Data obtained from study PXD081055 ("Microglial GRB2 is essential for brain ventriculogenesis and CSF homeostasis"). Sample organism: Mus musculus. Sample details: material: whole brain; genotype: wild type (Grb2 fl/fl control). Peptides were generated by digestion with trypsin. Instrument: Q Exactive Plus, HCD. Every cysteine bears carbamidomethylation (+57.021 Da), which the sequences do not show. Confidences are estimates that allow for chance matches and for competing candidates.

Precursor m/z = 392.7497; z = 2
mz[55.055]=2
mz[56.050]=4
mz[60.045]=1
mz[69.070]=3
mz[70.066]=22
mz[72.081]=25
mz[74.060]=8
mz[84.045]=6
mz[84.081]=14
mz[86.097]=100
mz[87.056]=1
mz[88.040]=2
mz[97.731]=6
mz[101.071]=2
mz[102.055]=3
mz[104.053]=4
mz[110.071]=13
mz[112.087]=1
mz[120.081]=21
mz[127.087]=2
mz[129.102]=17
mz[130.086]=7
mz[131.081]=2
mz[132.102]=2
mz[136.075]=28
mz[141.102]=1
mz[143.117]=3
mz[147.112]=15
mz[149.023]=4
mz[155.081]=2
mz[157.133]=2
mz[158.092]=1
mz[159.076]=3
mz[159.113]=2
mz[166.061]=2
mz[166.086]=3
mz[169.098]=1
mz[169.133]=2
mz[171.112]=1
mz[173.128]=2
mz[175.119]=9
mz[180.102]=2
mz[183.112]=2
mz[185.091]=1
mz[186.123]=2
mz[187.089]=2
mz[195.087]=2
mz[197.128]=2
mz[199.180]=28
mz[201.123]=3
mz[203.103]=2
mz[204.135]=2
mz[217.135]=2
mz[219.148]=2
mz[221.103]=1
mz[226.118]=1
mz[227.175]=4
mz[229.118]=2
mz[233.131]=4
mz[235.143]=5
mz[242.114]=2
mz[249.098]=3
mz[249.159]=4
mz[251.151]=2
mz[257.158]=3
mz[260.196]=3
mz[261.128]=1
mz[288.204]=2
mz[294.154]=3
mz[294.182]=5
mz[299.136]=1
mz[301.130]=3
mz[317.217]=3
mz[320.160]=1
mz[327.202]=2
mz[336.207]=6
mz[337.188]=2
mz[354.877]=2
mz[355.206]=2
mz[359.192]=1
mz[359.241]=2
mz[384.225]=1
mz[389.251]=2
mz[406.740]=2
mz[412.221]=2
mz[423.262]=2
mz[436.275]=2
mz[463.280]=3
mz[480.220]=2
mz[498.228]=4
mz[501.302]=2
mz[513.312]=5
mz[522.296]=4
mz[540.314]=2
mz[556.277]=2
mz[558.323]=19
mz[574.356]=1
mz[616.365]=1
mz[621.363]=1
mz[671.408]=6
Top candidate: IPNSLLK
Probability correct: 80%
Other candidates: LIGPSLGK [15%]
More than one sequence is compatible with the scan.
Peak labels (first sequence): {"86.097": "Imm-L/I", "70.066": "Imm-P", "129.102": "y1-H2O", "147.112": "y1", "84.081": "Imm-K-NH3", "130.086": "y1-NH3", "671.408": "y6", "336.207": "y6(2+)", "260.196": "y2", "327.202": "y6-H2O(2+)", "412.221": "b4", "299.136": "int PNS", "621.363": "b6-NH3", "87.056": "Imm-N", "60.045": "Imm-S", "384.225": "a4", "574.356": "y5"}